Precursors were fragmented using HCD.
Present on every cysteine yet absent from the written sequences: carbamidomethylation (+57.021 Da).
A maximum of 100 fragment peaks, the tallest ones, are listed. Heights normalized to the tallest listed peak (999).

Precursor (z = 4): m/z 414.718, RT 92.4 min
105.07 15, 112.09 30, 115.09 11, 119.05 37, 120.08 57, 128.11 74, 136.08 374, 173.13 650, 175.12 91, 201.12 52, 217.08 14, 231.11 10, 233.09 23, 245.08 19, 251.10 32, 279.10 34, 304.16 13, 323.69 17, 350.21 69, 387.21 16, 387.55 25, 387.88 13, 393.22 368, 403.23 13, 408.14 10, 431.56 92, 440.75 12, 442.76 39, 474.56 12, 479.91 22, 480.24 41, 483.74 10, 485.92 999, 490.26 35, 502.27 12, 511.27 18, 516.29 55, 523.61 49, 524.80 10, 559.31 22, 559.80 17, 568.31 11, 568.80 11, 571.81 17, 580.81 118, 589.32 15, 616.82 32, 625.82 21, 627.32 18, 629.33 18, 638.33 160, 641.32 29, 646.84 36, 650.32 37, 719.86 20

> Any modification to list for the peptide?
Negative.

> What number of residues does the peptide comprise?
13 residues long.

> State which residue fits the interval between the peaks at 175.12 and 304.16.
Delta = 129.04; match: glutamate (E) (residue mass 129.04).

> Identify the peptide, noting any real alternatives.
SIYDEFVRRSVER
Probability: 99%
Alternative assignments: none

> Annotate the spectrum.
Imm-R-17 (112.09); Imm-F (120.08); Imm-Y (136.08); a2 (173.13); y1 (175.12); b2 (201.12); DE-28 internal (217.08); DE internal (245.08); YD-28 internal (251.10); YD internal (279.10); y2 (304.16); y5^2+ (323.69); y8^3+ (350.21); y9^3+ (393.22); y3 (403.23); YDE internal (408.14); y10^3+ (431.56); y7-17^2+ (442.76); y11^3+ (485.92); y4 (490.26); y8-17^2+ (516.29); y12^3+ (523.61); y8^2+ (524.80); y9-17^2+ (580.81); y9^2+ (589.32); b10^2+ (627.32); y5-17 (629.33); y10-17^2+ (638.33); y10^2+ (646.84); y11-17^2+ (719.86)

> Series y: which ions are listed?
y1, y2, y3, y4, y5, y8, y9, y10, y11 and y12.

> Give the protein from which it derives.
Aldehyde dehydrogenase 1A1 (ALDH1A1, P00352), residues 314 to 326.